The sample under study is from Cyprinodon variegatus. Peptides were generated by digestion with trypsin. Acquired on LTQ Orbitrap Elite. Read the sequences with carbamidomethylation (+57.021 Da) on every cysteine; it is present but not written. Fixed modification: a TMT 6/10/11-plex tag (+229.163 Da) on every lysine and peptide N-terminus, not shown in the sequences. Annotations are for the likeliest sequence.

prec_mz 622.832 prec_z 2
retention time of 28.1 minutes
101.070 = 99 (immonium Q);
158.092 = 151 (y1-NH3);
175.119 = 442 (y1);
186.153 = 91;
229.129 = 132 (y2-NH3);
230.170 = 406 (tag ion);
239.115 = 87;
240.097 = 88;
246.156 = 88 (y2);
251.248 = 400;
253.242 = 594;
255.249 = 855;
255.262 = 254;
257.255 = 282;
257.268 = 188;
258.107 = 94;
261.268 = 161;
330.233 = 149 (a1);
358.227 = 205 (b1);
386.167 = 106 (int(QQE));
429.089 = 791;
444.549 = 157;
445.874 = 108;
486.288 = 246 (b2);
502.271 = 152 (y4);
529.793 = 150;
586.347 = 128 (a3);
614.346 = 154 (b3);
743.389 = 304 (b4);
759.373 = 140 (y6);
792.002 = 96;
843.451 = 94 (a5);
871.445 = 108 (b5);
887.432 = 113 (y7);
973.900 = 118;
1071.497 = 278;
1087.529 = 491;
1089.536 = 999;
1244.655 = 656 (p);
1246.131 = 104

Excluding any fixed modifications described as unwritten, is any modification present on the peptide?
Negative.

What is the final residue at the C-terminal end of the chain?
That is arginine (R).

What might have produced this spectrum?
QQQEQQAR 0.99

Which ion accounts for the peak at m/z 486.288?
At m/z 486.288 the ion is b2, which denotes the first 2 residues (QQ), charge 1+.

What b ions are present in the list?
b1, b2, b3, b4 and b5.

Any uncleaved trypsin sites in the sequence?
Zero.